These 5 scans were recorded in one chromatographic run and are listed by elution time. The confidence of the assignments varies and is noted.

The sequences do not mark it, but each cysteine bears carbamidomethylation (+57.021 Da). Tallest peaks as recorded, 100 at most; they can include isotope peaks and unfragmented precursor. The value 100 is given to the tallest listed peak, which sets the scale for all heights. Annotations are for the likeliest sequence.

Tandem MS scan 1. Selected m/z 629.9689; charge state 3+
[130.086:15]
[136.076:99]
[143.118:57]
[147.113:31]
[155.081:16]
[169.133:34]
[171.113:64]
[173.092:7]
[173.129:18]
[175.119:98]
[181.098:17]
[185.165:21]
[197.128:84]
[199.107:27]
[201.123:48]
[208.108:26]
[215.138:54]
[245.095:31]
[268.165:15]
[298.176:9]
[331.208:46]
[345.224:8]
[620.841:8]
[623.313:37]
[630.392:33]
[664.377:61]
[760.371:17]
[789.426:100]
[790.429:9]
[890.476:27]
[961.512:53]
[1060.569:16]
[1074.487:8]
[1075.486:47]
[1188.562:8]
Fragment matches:
mz,ion
175.119,y1 +R
345.224,y3 +VA
623.313,y5 +YD
760.371,y6 +H
1075.486,y9 +GQ(deam)E
1188.562,y10 +L
136.076,imm Y
Interpretation: QLDPM(ox)VLGQ(deam)EHYDVAR [65%]

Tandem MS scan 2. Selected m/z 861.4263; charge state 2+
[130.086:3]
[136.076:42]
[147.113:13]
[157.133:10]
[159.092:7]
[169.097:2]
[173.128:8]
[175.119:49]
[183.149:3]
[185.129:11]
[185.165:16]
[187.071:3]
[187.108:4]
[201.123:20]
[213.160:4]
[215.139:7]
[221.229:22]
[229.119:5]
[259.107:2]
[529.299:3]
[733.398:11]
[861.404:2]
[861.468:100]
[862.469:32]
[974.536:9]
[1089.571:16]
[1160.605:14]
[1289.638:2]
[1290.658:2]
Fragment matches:
mz,ion
175.119,y1 +R
733.398,y6
974.536,y9 +IGA
1089.571,y10 +N(deam)
1160.605,y11 +A
1289.638,y12 +E
259.107,b2-18
169.097,internal-AP
187.071,internal-AN(deam)
201.123,internal-VE-28
229.119,internal-VE
136.076,imm Y
Interpretation: EFGVEAN(deam)IGAPQVAYR [90%]

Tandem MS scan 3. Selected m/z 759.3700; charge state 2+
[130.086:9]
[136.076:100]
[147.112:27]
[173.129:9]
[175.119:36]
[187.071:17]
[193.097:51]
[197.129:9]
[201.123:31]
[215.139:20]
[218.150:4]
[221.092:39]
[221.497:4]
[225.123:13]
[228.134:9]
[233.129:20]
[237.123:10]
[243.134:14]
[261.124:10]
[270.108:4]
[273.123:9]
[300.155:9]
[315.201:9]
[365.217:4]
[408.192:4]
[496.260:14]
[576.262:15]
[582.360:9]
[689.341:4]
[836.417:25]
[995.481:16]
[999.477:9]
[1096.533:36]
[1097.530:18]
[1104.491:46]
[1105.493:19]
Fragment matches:
mz,ion
147.112,y1 +K
576.262,y5
689.341,y6 +I
836.417,y7 +F
999.477,y8 +Y
1096.533,y9 +P
221.092,b2 +GY
130.086,y1-17
193.097,a2
173.129,internal-LS-28
187.071,internal-DA
201.123,internal-LS
228.134,internal-IN
233.129,internal-PY-28
261.124,internal-PY
408.192,internal-PYF
136.076,imm Y
1097.530,y9 iso1
Interpretation: GYLSPYFINDAEK at M+1 [98%]

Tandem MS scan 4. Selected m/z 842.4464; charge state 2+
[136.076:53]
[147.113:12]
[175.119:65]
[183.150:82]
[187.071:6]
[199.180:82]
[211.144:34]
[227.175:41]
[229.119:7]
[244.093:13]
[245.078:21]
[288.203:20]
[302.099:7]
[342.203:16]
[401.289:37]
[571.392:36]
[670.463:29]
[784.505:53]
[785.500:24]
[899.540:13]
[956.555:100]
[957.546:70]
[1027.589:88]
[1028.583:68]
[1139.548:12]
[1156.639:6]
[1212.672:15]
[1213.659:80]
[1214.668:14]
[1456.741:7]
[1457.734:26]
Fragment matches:
mz,ion
175.119,y1 +R
288.203,y2 +L
401.289,y3 +L
571.392,y5 +GL
670.463,y6 +V
784.505,y7 +N
899.540,y8 +D
956.555,y9 +G
1027.589,y10 +A
1156.639,y11 +Q(deam)
1213.659,y12 +G
1457.734,y14 +DE
227.175,b2 +IL
342.203,b3 +D
199.180,a2
187.071,internal-EG
229.119,internal-LD
244.093,internal-AGD
245.078,internal-DE
302.099,internal-DEG
1028.583,y10 iso1
1214.668,y12 iso1
Interpretation: ILDEGQ(deam)AGDNVGLLLR [98%]

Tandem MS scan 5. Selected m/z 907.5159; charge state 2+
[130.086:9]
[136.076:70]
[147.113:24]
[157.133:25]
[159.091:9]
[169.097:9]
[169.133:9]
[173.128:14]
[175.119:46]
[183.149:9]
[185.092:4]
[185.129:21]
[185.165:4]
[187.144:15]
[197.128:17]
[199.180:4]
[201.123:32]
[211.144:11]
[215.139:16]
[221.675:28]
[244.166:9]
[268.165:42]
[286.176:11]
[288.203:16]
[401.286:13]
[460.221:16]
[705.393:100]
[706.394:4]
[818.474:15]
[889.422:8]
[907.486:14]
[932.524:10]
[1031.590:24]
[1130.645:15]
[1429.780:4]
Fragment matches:
mz,ion
147.113,y1 +K
705.393,y6
818.474,y7 +I
932.524,y8 +N
1031.590,y9 +V
1130.645,y10 +V
185.129,b2 +AI
130.086,y1-17
157.133,a2
460.221,internal-PSFQ
706.394,y6 iso1
Interpretation: AIVVN(deam)GQVVNIPSFQVK at M+1 [85%]

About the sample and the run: Digest: trypsin. For these measurements the instrument was Q Exactive.